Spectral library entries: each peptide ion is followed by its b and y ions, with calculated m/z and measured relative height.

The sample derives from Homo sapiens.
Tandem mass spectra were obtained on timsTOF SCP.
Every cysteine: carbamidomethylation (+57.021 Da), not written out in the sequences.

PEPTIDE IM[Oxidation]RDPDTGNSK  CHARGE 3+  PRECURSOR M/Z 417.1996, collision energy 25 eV
266.631 444 b(4)^2
348.188 488 y(3)
359.672 321 y(7)^2
372.671 341 b(6)^2
405.209 369 y(4)
495.236 420 y(9)^2
506.257 563 y(5)
532.255 507 b(4)
552.243 389 b(10)^2
568.754 999 y(10)^2
621.284 230 y(6)
629.308 250 b(5)
718.337 174 y(7)
744.334 392 b(6)
845.382 135 b(7)
1016.447 87 b(9)

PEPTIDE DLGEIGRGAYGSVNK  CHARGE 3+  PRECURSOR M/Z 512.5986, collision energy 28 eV
261.156 500 y(2)
415.182 348 b(4)
504.278 348 y(5)
504.765 641 y(10)^2
561.307 543 y(11)^2
654.339 999 y(13)^2
667.341 509 y(6)

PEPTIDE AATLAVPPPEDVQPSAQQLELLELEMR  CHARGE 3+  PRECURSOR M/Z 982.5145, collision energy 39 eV
306.159 450 y(2)
357.213 272 b(4)
428.250 600 b(5)
435.202 648 y(3)
527.319 999 b(6)
548.286 91 y(4)
624.372 351 b(7)
637.345 379 y(10)^2
677.329 288 y(5)
701.374 403 y(11)^2
790.413 201 y(6)
828.935 411 y(14)^2
892.964 371 y(15)^2
903.497 201 y(7)
1032.539 237 y(8)
1145.623 288 y(9)
1161.586 367 y(20)^2
1210.112 379 y(21)^2
1289.674 36 b(13)

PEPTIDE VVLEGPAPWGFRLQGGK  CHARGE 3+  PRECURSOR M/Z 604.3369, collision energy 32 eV
261.156 326 y(3)
389.214 326 y(4)
441.271 269 b(4)
502.298 247 y(5)
524.788 449 y(9)^2
573.314 999 y(10)^2
595.345 382 b(6)
608.833 310 y(11)^2
657.359 376 y(12)^2
658.399 250 y(6)
685.870 392 y(13)^2
750.391 452 y(14)^2
805.468 225 y(7)
806.933 386 y(15)^2
856.468 297 y(16)^2
862.489 161 y(8)
1048.569 307 y(9)
1145.621 262 y(10)
1313.711 177 y(12)

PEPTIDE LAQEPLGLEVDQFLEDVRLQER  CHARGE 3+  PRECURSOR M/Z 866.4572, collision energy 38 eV
313.187 794 b(3)
442.230 852 b(4)
709.388 999 b(7)
800.474 745 y(6)
823.928 696 y(13)^2
888.450 573 y(14)^2
944.992 802 y(15)^2
1078.571 549 y(18)^2

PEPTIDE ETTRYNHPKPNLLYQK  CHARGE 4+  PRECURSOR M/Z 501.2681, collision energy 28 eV
275.171 940 y(2)
438.235 738 y(3)
438.253 409 y(7)^2
451.709 532 b(7)^2
488.246 133 b(4)
502.300 290 y(8)^2
550.827 837 y(9)^2
551.319 556 y(4)
564.283 463 b(9)^2
612.810 428 b(10)^2
619.356 433 y(10)^2
651.310 350 b(5)
664.403 354 y(5)
669.831 999 b(11)^2
726.373 472 b(12)^2
765.353 738 b(6)
778.446 438 y(6)
782.915 541 b(13)^2
864.447 310 b(14)^2
875.499 674 y(7)
902.411 640 b(7)
999.464 379 b(8)
1127.559 177 b(9)

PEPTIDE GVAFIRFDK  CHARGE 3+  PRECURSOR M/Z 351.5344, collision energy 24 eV
262.140 505 y(2)
322.698 47 b(6)^2
339.700 864 y(5)^2
409.208 442 y(3)
413.235 687 y(6)^2
448.753 999 y(7)^2
488.287 302 b(5)
565.309 739 y(4)
678.393 473 y(5)
825.462 697 y(6)
896.499 343 y(7)

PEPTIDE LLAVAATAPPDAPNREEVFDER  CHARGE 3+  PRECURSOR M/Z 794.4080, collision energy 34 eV
227.175 224 b(2)
298.213 487 b(3)
304.162 307 y(2)
397.281 431 b(4)
468.318 361 b(5)
539.355 214 b(6)
640.403 309 b(7)
681.326 321 y(11)^2
711.440 303 b(8)
794.428 228 b(16)^2
808.493 185 b(9)
835.892 999 y(14)^2
871.411 551 y(15)^2
921.935 777 y(16)^2
957.453 518 y(17)^2
992.972 350 y(18)^2
1020.572 75 b(11)
1039.531 23 b(20)^2
1042.506 102 y(19)^2
1078.024 259 y(20)^2
1079.512 267 y(8)